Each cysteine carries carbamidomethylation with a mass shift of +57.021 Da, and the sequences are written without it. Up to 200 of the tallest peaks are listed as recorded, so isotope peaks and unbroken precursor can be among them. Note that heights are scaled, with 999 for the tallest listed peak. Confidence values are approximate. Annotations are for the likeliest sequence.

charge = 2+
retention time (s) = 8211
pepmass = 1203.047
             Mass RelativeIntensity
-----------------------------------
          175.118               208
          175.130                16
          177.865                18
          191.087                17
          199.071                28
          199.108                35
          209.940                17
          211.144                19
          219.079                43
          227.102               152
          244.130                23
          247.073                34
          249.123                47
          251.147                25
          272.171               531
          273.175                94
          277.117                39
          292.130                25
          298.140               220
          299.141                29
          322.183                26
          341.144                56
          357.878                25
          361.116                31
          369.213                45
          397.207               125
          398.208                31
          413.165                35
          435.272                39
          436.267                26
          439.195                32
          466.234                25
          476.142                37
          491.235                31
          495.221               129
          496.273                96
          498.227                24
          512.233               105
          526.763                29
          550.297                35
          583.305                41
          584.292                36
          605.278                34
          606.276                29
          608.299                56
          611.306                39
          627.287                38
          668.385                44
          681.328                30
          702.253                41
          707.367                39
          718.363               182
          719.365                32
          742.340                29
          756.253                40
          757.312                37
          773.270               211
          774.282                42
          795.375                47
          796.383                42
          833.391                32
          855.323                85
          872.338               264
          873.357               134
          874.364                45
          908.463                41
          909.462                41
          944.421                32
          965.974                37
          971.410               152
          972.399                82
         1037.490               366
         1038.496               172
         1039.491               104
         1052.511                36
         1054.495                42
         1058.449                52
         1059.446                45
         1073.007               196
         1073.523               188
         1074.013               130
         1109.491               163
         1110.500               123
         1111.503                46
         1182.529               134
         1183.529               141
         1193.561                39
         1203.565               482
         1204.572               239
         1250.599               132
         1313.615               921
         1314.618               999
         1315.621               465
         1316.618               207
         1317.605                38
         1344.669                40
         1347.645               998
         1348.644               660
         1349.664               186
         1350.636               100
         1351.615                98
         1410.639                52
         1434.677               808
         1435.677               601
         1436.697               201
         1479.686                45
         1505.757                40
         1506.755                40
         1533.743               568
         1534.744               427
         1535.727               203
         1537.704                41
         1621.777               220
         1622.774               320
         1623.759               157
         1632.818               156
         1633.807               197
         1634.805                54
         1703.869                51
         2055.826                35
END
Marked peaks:
  175.118 y1 +R
  491.235 y4 +CGV
  605.278 y5 +N
  718.363 y6 +I
  833.391 y7 +D
  1037.490 y9 +GF
  1193.561 y11 +GV
  1250.599 y12 +G
  1347.645 y13 +P
  1434.677 y14 +S
  1533.743 y15 +V
  1632.818 y16 +V
  1703.869 y17 +A
  247.073 b2 +DM
  361.116 b3 +N
  476.142 b4 +D
  702.253 b6 +PE
  773.270 b7 +A
  872.338 b8 +V
  971.410 b9 +V
  1058.449 b10 +S
  756.253 b7-NH3
  855.323 b8-NH3
  219.079 a2
  298.140 internal PEA
  397.207 internal PEAV
  413.165 internal DPEA
  496.273 internal PEAVV
  583.305 internal PEAVVS
  299.141 internal PEA iso1
  398.208 internal PEAV iso1
  719.365 y6 iso1
  1038.496 y9 iso1
  1039.491 y9 iso2
  1059.446 b10 iso1
  1348.644 y13 iso1
  1435.677 y14 iso1
  1534.744 y15 iso1
  1633.807 y16 iso1
  1634.805 y16 iso2
ID: DMNDPEAVVSPGGVGFDINCGVR
Chance of being right: 99%
Modifications: only the fixed ones
Calculated monoisotopic mass: 2404.0787 Da
Share of listed intensity explained: 46%
Bonds covered: 16 of 22
Neutral mass: 2404.079 Da
Order not fixed by the main ion series: D1-M2, P5-E6, G13-V14, G15-F16, C20-V22

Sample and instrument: Origin (species): Homo sapiens. Sample details: strain: K562; treatment: none (nuclear proteome); extract: nuclear extract, FASP digest; method: label-free, SAX fractionation; fraction: SAX pH 3. Fragmentation type: HCD.